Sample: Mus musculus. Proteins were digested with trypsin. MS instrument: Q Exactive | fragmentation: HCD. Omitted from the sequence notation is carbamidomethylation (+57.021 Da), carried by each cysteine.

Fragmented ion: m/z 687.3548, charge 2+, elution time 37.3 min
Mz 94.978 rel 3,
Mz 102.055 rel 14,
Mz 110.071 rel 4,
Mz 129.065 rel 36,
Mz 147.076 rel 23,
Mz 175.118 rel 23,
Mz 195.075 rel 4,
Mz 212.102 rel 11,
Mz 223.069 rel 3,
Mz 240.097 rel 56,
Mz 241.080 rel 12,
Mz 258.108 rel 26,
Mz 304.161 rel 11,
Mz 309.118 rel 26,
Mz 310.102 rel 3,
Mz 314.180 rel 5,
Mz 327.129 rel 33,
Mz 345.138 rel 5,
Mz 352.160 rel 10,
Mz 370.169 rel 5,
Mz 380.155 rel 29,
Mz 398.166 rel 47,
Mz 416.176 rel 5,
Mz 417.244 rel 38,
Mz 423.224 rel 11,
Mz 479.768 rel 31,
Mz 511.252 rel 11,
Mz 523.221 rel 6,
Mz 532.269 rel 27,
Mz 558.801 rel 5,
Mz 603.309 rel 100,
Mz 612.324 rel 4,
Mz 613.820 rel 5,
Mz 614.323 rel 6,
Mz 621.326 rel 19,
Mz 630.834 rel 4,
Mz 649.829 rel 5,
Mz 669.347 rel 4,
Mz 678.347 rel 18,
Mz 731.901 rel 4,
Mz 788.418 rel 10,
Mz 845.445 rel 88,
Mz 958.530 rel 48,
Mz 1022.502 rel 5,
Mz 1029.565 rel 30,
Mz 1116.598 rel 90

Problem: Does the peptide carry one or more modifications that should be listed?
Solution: Modified: yes (a diglycine remnant of ubiquitin on K6).

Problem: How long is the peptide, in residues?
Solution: It contains 11 residues.

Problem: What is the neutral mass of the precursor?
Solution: First m/z − 1.00728, then × 2: 1372.695 Da.

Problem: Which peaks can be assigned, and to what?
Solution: 175.12 [y1], 304.16 [y2], 417.24 [y3], 532.27 [y4], 603.31 [y5], 845.45 [y6], 423.22 [y6^2+], 958.53 [y7], 479.77 [y7^2+], 1029.57 [y8], 1116.60 [y9], 558.80 [y9^2+], 258.11 [b2], 345.14 [b3], 416.18 [b4], 614.32 [y10-17^2+], 240.10 [b2-18], 241.08 [b2-17], 327.13 [b3-18], 398.17 [b4-18], 511.25 [b5-18], 102.06 [a1], 678.35 [precursor-18^2+], 314.18 [K(+114.04)A internal]

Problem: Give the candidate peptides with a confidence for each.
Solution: EQSALK(+114.04)ADLER, 99%

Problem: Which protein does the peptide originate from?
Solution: Ataxin-3 (Atxn3, Q9CVD2), residues 201 to 211.

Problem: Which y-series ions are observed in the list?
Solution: y1, y2, y3, y4, y5, y6, y7, y8 and y9.